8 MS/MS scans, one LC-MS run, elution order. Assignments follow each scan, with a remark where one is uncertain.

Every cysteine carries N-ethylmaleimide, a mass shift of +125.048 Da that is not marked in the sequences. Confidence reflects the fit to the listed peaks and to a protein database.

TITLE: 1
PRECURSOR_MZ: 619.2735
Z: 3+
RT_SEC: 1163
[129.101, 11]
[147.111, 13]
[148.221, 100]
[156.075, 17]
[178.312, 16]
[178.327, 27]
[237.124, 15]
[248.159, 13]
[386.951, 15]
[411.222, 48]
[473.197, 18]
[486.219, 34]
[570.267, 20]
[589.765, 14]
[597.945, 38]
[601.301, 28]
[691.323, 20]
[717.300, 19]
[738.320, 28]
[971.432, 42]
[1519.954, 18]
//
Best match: none found

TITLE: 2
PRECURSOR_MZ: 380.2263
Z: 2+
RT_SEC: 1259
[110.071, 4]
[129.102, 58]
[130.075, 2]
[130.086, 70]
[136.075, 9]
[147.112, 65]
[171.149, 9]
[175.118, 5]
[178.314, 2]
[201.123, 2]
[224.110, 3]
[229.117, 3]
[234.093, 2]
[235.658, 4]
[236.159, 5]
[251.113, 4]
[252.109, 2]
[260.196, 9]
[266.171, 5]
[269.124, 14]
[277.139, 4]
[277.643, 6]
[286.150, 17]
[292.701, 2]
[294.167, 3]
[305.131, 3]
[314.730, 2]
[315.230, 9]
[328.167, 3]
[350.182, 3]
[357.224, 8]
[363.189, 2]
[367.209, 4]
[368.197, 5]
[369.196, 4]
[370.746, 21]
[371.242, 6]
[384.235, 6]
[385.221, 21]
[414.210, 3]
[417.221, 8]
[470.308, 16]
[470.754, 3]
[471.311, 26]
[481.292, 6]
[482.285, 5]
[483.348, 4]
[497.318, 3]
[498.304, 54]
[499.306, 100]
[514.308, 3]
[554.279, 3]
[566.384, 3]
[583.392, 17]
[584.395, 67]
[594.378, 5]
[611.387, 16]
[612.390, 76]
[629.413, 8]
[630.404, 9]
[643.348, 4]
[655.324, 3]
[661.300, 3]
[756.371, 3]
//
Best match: no confident match

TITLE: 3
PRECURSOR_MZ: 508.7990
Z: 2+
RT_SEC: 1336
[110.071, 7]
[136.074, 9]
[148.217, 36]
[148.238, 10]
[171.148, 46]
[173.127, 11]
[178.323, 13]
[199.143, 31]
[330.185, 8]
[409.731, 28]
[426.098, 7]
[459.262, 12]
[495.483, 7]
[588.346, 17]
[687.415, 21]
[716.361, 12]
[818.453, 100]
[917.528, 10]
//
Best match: VVMVSRPTK
Est. probability: 0.90
Other possibilities: none close
Formula: C44H81N13O12S
Share of listed intensity explained: 71%
Bond coverage: 4 of 8
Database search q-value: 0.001
Protein match: BY PROTMAP: gi|472584099|gb|EMS21705.1| WD repeat protein [Rhodosporidium toruloides NP11] gi|647394577|emb|CDR35808.1| RHTO0S01e07558g1_1 [Rhodosporidium toruloides] (FGENESH: predicted gene_10.28, A0A0K3CLM0)
Location: 1397-1405
Ion assignments: a2 at 171.148, b2 at 199.143, b3 at 330.185, y7(2+) at 409.731, y8(2+) at 459.262, y5 at 588.346, y6 at 687.415, y7 at 818.453, y8 at 917.528

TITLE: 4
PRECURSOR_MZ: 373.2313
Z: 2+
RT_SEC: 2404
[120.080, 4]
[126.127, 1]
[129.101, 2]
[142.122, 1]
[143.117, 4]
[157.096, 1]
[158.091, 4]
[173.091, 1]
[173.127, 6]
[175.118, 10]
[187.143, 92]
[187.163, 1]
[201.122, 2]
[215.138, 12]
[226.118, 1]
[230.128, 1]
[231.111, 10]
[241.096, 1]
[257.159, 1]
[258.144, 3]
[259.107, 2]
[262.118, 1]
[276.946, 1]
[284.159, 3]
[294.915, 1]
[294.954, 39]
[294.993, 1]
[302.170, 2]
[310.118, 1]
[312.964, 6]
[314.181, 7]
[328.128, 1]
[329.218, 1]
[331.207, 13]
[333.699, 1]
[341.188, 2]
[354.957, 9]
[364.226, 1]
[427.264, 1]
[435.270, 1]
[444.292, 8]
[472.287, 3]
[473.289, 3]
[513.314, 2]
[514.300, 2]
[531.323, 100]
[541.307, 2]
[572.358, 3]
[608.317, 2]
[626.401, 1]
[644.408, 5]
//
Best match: TLSIGVR
Est. probability: 0.90
Other possibilities: none close
Formula: C32H60N10O10
Share of listed intensity explained: 72%
Bond coverage: 5 of 6
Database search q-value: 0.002
Ion assignments: int(GV-28) at 129.101, int(GV) at 157.096, y1-17 at 158.091, int(LS-28) at 173.127, y1 at 175.118, a2 at 187.143, int(LS) at 201.122, b2 at 215.138, y2-17 at 257.159, int(SIG) at 258.144, b3-18 at 284.159, b3 at 302.170, y3-17 at 314.181, y3 at 331.207, precursor-18(2+) at 364.226, y4-17 at 427.264, y4 at 444.292, y5-18 at 513.314, y5-17 at 514.300, y5 at 531.323, y6-18 at 626.401, y6 at 644.408

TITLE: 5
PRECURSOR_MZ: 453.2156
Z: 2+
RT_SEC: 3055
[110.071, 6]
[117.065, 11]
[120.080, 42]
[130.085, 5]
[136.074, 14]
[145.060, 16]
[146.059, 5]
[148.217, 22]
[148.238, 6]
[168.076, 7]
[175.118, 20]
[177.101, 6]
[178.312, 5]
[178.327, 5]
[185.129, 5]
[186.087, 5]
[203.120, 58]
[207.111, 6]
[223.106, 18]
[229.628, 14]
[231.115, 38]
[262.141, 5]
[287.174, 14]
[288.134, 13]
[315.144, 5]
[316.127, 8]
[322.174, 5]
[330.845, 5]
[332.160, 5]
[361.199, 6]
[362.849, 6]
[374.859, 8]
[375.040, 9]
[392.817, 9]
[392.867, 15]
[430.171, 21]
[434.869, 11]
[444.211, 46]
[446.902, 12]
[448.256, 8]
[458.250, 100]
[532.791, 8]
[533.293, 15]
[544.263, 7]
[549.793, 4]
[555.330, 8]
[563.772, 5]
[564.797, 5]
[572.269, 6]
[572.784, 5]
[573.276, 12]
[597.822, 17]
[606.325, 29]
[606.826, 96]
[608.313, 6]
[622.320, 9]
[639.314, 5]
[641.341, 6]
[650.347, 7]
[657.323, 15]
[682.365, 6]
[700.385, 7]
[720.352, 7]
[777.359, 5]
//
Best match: QGFDPWR
Est. probability: 0.98
Other possibilities: none close
Formula: C42H56N12O11
Share of listed intensity explained: 31%
Bond coverage: 6 of 6
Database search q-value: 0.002
Ion assignments: imm(F) at 120.080, b2-18 at 168.076, y1 at 175.118, b2 at 186.087, b3-18 at 315.144, b3-17 at 316.127, y2 at 361.199, b4-18 at 430.171, precursor-18(2+) at 444.211, y3 at 458.250, y4 at 573.276, y5 at 720.352, y6 at 777.359

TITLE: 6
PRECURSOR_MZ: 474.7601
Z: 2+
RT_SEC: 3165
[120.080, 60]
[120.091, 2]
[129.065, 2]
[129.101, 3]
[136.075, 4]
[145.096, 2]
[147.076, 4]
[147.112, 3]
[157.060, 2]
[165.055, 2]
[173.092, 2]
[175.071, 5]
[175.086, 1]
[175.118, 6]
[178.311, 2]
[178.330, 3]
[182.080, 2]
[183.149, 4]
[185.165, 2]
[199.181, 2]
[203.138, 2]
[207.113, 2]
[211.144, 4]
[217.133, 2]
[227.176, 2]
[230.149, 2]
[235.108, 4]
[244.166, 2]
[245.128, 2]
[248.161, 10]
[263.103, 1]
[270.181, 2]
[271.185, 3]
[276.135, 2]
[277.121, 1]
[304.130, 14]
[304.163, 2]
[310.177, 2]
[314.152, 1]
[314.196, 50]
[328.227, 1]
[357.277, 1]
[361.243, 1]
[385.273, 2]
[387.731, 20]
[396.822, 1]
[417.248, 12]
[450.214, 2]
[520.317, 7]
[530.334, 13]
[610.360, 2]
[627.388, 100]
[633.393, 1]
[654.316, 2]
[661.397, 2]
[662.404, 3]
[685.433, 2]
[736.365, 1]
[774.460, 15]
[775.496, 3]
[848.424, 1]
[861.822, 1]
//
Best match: SSFPIIER
Est. probability: 0.95
Other possibilities: none close
Formula: C43H69N11O13
Share of listed intensity explained: 78%
Bond coverage: 6 of 7
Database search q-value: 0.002
Ion assignments: imm(F) at 120.080, a2 at 147.076, b2-18 at 157.060, b2 at 175.071, y1 at 175.118, int(PI-28) at 183.149, int(II-28) at 199.181, int(SF-28) at 207.113, int(PI) at 211.144, int(FP-28) at 217.133, int(II) at 227.176, int(SF) at 235.108, int(FP) at 245.128, b3-18 at 304.130, y2 at 304.163, y5(2+) at 314.196, y6(2+) at 387.731, y3 at 417.248, y4 at 530.334, y5-17 at 610.360, y5 at 627.388, y6 at 774.460

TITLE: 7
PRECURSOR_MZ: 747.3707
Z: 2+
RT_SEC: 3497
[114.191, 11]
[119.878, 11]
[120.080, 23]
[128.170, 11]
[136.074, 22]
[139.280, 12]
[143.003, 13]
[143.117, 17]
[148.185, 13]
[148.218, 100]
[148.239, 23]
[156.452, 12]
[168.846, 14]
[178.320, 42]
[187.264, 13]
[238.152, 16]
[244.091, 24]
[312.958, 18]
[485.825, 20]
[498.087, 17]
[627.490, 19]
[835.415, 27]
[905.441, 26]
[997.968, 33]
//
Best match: unassigned

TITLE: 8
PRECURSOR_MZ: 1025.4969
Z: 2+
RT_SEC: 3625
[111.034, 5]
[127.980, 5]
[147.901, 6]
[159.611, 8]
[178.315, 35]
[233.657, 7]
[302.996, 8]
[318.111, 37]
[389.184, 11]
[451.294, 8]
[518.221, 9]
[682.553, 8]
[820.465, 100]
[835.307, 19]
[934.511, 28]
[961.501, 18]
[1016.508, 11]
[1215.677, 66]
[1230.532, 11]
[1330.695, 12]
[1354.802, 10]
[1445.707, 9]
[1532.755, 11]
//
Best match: no confident match

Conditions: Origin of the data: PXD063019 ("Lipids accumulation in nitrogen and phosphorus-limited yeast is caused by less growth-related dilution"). The study's record names Yarrowia lipolytica and Rhodotorula toruloides. Recorded for this sample: strain: IFO0880; material: cells; method: label-free data-dependent acquisition, Orbitrap Fusion Lumos. The proteins underwent trypsin digestion. Note that fragmentation was by HCD.